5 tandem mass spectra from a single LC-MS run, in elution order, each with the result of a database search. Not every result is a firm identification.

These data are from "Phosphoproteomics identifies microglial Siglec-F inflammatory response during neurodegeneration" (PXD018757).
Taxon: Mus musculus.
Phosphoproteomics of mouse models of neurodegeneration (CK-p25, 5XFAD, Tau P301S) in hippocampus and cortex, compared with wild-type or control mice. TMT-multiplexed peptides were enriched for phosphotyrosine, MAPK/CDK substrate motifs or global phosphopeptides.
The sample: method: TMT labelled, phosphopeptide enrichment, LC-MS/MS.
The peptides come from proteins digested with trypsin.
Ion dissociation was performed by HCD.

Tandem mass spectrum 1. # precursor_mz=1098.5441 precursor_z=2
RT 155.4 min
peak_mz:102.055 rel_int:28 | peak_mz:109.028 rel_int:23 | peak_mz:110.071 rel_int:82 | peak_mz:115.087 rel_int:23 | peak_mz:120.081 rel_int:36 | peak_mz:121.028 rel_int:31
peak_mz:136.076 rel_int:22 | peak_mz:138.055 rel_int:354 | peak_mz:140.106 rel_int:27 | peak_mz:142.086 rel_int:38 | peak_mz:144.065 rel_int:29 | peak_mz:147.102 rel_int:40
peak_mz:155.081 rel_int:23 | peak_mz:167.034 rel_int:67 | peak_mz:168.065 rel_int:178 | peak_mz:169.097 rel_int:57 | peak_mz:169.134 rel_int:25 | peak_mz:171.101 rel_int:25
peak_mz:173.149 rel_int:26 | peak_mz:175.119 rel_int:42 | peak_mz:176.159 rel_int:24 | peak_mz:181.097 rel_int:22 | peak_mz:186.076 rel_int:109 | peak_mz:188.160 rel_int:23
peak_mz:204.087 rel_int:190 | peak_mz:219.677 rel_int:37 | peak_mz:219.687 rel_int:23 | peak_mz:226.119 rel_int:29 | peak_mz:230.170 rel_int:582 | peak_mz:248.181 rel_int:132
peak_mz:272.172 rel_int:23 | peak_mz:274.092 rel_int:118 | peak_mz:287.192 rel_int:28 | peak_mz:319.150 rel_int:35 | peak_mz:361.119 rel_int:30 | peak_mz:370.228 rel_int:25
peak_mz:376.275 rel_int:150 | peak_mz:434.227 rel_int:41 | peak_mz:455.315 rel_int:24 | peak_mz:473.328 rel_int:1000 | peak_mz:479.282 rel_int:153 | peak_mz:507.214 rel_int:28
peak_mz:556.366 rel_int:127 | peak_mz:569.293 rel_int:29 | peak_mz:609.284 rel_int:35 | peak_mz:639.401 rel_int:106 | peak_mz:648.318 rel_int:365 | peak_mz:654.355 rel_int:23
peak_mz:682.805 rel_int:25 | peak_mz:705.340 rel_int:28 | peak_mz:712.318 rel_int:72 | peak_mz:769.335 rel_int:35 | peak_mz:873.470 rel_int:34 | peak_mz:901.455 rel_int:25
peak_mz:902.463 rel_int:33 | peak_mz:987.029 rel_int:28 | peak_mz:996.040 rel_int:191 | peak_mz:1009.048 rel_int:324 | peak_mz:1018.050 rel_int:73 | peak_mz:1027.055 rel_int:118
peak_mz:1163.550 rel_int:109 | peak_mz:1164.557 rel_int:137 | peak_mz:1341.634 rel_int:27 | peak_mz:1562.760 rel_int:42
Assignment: (+229.16)-GM(+15.99)YDGPVFDLTTT(+79.97)PK(+229.16)
ID confidence: 95%
Not ruled out: none
Ions assigned:
m/z 376.28: y1
m/z 473.33: y2
m/z 287.19: b1
m/z 434.23: b2
m/z 712.32: b4
m/z 769.34: b5
m/z 455.32: y2-H2O
m/z 556.37: y3-H3PO4
m/z 370.23: b2-CH4SO
m/z 648.32: b4-CH4SO
m/z 705.34: b5-CH4SO
m/z 901.46: b7-CH4SO
m/z 1163.55: b9-CH4SO
m/z 569.29: a3
m/z 120.08: F immonium
m/z 136.08: Y immonium
m/z 230.17: whole tag
m/z 1164.56: b9-CH4SO isotope

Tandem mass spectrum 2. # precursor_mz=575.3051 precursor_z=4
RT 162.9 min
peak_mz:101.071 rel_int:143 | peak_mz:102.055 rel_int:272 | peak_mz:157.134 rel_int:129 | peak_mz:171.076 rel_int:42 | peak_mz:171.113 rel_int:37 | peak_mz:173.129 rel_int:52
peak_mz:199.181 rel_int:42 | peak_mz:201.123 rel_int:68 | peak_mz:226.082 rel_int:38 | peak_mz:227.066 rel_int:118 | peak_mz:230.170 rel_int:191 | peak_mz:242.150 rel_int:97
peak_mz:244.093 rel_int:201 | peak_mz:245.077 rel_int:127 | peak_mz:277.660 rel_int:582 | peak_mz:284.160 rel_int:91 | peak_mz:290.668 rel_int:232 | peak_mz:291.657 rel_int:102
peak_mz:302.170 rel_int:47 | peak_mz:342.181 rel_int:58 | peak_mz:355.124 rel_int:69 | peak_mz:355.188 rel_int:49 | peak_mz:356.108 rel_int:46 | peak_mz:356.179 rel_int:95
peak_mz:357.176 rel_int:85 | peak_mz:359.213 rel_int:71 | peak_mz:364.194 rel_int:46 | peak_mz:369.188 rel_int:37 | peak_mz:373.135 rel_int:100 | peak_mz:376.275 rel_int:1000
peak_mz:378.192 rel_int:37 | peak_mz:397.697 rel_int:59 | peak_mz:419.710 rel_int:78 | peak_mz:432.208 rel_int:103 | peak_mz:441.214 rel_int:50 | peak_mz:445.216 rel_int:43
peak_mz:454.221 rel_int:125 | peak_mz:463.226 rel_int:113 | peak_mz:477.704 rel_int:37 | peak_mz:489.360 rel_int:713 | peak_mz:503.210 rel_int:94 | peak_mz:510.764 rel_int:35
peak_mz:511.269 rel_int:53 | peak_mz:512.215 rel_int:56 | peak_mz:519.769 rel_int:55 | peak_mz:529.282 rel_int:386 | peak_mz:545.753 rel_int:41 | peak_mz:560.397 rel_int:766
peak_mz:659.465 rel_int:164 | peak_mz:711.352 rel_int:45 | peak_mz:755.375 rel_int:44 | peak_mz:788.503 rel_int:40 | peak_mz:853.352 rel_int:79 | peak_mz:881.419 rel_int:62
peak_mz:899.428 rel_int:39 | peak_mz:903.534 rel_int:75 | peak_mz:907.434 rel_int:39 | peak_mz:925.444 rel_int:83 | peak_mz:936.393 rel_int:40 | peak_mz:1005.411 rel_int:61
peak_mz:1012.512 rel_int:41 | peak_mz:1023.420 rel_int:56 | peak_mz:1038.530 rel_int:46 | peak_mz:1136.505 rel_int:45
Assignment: (+229.16)-ETS(+79.97)PETSLIQDEVALK(+229.16)
ID confidence: 80%
Not ruled out: (+229.16)-ET(+79.97)SPETSLIQDEVALK(+229.16) (confidence 20%)
Same sequence; the site is what is uncertain.
Ions assigned, taking the likeliest candidate:
m/z 376.28: y1
m/z 489.36: y2
m/z 560.40: y3
m/z 659.47: y4
m/z 788.50: y5
m/z 903.53: y6
m/z 359.21: b1
m/z 853.35: b5
m/z 529.28: b3-H3PO4
m/z 755.38: b5-H3PO4
m/z 936.39: b6-H2O
m/z 1023.42: b7-H2O
m/z 1136.51: b8-H2O
m/z 171.11: int VA
m/z 173.13: int SL-CO
m/z 201.12: int SL
m/z 227.07: int DE-H2O
m/z 242.15: int IQ
m/z 244.09: int QD
m/z 245.08: int DE
m/z 284.16: int TSL-H2O
m/z 302.17: int TSL
m/z 355.12: int QDE-H2O
m/z 357.18: int IQD
m/z 373.14: int QDE
m/z 101.07: Q immonium
m/z 102.06: E immonium
m/z 230.17: whole tag

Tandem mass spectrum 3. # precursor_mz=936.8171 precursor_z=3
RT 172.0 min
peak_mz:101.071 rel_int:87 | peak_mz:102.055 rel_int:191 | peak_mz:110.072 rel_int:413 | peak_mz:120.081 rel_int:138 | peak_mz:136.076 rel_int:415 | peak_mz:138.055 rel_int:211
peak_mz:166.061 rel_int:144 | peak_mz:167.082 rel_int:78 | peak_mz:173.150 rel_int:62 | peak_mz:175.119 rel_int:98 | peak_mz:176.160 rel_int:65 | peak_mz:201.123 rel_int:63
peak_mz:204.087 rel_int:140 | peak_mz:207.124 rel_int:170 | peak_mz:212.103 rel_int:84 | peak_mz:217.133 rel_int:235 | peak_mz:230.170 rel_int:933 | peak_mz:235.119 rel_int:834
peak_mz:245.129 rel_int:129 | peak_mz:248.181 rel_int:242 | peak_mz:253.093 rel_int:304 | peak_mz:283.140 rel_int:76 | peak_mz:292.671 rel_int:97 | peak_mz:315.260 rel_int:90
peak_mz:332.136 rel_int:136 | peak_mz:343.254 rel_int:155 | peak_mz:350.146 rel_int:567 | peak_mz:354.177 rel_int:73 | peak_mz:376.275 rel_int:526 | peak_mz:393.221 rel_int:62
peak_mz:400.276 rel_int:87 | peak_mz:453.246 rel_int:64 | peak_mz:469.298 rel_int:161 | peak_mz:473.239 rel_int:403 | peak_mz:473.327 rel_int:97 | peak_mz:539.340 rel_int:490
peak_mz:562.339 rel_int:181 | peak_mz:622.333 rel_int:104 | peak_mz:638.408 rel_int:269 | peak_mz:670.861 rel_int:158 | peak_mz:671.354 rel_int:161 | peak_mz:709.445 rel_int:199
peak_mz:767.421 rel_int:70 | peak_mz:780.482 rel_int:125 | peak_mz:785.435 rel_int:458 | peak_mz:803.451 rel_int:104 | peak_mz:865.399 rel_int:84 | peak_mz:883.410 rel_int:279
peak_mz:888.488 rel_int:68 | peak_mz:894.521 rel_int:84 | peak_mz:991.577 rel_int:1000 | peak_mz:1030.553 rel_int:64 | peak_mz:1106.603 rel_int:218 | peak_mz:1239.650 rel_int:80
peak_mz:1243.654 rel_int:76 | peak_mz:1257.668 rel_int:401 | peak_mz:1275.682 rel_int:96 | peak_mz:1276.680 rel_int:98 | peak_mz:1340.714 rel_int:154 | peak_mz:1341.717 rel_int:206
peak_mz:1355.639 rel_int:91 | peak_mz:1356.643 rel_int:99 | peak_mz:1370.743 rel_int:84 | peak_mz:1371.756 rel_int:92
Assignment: (+229.16)-IGS(+79.97)TTNPFLDIPHDPNAAVYK(+229.16)
ID confidence: 80%
Not ruled out: (+229.16)-IGST(+79.97)TNPFLDIPHDPNAAVYK(+229.16) (confidence 10%)
Same sequence; the site is what is uncertain.
Ions assigned, taking the likeliest candidate:
m/z 376.28: y1
m/z 539.34: y2
m/z 638.41: y3
m/z 709.45: y4
m/z 780.48: y5
m/z 894.52: y6
m/z 991.58: y7
m/z 1106.60: y8
m/z 1243.65: y9
m/z 622.33: y9^2+
m/z 1340.71: y10
m/z 670.86: y10^2+
m/z 343.25: b1
m/z 400.28: b2
m/z 883.41: b6
m/z 1355.64: b10
m/z 469.30: b3-H3PO4
m/z 785.44: b6-H3PO4
m/z 865.40: b6-H2O
m/z 1257.67: b10-H3PO4
m/z 1370.74: b11-H3PO4
m/z 315.26: a1
m/z 207.12: int PH-CO
m/z 212.10: int NP
m/z 217.13: int PF-CO
m/z 235.12: int PH
m/z 245.13: int PF
m/z 253.09: int HD
m/z 283.14: int PNA
m/z 350.15: int PHD
m/z 354.18: int PNAA
m/z 453.25: int PNAAV
m/z 473.24: int PFLD
m/z 110.07: H immonium
m/z 120.08: F immonium
m/z 136.08: Y immonium
m/z 230.17: whole tag
m/z 1341.72: y10 isotope
m/z 1356.64: b10 isotope
m/z 1371.76: b11-H3PO4 isotope

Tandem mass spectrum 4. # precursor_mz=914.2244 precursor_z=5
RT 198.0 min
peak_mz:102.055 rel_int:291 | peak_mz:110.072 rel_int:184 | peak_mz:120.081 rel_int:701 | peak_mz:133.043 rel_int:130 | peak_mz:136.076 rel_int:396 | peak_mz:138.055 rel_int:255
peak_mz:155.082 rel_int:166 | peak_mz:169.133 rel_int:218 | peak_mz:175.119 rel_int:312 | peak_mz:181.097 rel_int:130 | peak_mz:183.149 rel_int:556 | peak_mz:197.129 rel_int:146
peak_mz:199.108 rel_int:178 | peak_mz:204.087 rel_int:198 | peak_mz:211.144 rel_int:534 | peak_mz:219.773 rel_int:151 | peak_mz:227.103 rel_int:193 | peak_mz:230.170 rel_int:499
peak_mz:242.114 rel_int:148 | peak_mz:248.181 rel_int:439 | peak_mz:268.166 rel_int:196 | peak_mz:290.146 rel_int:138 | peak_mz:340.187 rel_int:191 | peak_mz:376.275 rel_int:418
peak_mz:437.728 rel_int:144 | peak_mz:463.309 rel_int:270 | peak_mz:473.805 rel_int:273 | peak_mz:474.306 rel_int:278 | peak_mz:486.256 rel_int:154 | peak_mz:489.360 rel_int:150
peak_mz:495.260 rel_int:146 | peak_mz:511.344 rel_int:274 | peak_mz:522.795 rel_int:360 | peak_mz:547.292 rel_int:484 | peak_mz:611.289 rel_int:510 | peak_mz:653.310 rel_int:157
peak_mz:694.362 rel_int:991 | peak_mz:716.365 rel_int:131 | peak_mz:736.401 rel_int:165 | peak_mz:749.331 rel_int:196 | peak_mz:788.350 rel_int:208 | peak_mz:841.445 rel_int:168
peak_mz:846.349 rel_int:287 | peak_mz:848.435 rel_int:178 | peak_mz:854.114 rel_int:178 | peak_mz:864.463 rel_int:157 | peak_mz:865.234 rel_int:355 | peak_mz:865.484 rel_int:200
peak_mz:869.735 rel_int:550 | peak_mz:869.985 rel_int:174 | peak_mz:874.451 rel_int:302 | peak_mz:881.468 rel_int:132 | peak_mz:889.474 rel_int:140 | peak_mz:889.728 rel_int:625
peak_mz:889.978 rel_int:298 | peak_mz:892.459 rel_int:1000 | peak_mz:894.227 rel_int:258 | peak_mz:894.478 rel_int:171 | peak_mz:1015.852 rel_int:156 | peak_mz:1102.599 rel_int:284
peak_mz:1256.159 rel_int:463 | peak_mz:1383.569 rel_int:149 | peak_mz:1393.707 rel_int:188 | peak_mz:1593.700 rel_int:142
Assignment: (+229.16)-TSEFPTPLFSGPLEPVAC(+57.02)GSVISEGSPLTEQEESS(+79.97)PSHDR
ID confidence: 65%
Not ruled out: (+229.16)-TSEFPTPLFSGPLEPVAC(+57.02)GSVISEGSPLTEQEES(+79.97)SPSHDR (confidence 20%)
Same sequence; the site is what is uncertain.
Ions assigned, taking the likeliest candidate:
m/z 175.12: y1
m/z 290.15: y2
m/z 611.29: y5
m/z 846.35: y14^2+
m/z 547.29: b3
m/z 694.36: b4
m/z 892.46: b6
m/z 1102.60: b8
m/z 1383.57: y12-H3PO4
m/z 1593.70: y14-H3PO4
m/z 874.45: b6-H2O
m/z 864.46: a6
m/z 242.11: int SGP
m/z 268.17: int GPL
m/z 340.19: int PLE
m/z 102.06: E immonium
m/z 110.07: H immonium
m/z 120.08: F immonium
m/z 133.04: C(cam) immonium
m/z 230.17: whole tag

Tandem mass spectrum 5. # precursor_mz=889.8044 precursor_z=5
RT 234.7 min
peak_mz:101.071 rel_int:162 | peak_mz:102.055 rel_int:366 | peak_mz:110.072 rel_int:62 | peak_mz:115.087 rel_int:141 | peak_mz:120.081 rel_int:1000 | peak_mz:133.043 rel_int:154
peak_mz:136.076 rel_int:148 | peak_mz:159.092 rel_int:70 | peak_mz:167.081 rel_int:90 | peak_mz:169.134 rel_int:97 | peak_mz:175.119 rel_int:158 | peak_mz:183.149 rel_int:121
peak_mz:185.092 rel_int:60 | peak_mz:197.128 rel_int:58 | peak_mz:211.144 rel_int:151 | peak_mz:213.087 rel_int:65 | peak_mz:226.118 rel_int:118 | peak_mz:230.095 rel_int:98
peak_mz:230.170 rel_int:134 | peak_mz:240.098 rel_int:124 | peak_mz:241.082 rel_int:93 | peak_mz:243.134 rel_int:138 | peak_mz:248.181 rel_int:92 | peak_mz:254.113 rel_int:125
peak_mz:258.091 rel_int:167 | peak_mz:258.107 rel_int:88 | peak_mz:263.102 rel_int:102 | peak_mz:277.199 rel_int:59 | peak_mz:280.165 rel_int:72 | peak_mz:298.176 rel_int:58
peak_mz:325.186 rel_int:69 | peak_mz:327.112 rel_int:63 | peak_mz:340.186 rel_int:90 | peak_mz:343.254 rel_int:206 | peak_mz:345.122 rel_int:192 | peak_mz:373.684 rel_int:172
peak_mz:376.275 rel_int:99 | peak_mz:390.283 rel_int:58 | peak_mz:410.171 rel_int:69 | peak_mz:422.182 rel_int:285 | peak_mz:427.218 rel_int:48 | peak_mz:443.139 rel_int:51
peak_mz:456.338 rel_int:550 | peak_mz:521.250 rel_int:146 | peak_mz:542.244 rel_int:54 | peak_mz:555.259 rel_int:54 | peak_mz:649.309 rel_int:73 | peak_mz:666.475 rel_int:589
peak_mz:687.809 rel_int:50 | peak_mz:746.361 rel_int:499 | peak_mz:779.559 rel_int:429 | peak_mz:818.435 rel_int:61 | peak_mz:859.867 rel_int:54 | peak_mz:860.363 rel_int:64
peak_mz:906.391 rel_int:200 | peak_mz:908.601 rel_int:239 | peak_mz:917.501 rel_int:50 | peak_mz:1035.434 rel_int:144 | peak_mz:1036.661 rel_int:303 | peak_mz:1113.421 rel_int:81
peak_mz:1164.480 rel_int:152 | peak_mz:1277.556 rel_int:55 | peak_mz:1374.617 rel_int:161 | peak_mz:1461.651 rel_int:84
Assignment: (+229.16)-LIPLLEQPVTEDDS(+79.97)EEEFFDAPC(+57.02)SPLEEC(+57.02)PQVSC(+57.02)R
ID confidence: 50%
Not ruled out: (+229.16)-LIPLLEQPVT(+79.97)EDDSEEEFFDAPC(+57.02)SPLEEC(+57.02)PQVSC(+57.02)R (confidence 45%)
Same sequence; the site is what is uncertain.
Ions assigned, taking the likeliest candidate:
m/z 175.12: y1
m/z 422.18: y3
m/z 521.25: y4
m/z 649.31: y5
m/z 746.36: y6
m/z 373.68: y6^2+
m/z 906.39: y7
m/z 1035.43: y8
m/z 1164.48: y9
m/z 1277.56: y10
m/z 1374.62: y11
m/z 687.81: y11^2+
m/z 1461.65: y12
m/z 859.87: y14^2+
m/z 343.25: b1
m/z 456.34: b2
m/z 666.48: b4
m/z 779.56: b5
m/z 908.60: b6
m/z 1036.66: b7
m/z 167.08: int SP-H2O
m/z 169.13: int PV-CO
m/z 183.15: int IP-CO
m/z 185.09: int SP
m/z 197.13: int PV
m/z 211.14: int IP
m/z 226.12: int QP
m/z 230.10: int PC(+57.02)-CO
m/z 240.10: int EQ-H2O
m/z 243.13: int LE
m/z 258.09: int PC(+57.02)
m/z 258.11: int EQ
m/z 263.10: int FD
m/z 280.17: int PVT-H2O
m/z 298.18: int PVT
m/z 325.19: int QPV
m/z 327.11: int PC(+57.02)S-H2O
m/z 340.19: int PLE
m/z 345.12: int PC(+57.02)S
m/z 410.17: int FFD
m/z 427.22: int PVTE
m/z 542.24: int PVTED
m/z 555.26: int PC(+57.02)SPL
m/z 101.07: Q immonium
m/z 102.06: E immonium
m/z 120.08: F immonium
m/z 133.04: C(cam) immonium
m/z 230.17: whole tag
m/z 860.36: y14^2+ isotope